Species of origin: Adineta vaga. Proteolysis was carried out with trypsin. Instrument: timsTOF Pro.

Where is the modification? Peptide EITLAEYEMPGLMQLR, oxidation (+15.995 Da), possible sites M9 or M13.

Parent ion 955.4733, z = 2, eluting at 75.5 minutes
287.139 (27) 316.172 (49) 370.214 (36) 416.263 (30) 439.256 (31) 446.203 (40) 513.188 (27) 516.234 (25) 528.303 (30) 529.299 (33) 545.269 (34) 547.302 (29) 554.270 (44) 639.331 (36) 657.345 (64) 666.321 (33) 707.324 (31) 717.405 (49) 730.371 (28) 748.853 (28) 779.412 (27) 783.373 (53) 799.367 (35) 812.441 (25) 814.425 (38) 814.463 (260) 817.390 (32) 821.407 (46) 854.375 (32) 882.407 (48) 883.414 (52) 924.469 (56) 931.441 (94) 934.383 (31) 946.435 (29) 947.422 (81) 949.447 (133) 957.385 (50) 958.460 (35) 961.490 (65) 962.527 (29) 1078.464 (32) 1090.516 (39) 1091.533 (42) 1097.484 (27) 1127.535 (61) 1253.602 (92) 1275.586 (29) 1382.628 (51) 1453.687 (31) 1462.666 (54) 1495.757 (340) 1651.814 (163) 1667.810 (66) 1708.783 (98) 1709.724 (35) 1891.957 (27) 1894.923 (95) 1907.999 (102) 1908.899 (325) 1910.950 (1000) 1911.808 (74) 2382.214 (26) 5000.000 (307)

Ion evidence (y4 at 547.302, y6 at 717.405 and y7 at 814.463) fits M9, not M13. The answer is M9, corresponding to EITLAEYEM[+15.9949]PGLMQLR.

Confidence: very high
Peaks accounted for: y3 at 416.263; b4-H2O at 439.256; b5 at 528.303; y4 at 547.302; b6-H2O at 639.331; b6 at 657.345; y6 at 717.405; y7 at 814.463; b8-H2O at 931.441; b8 at 949.447; y8 at 961.490; b9-H2O at 1078.464; y10 at 1253.602; y11 at 1382.628; y12 at 1453.687; y14 at 1667.810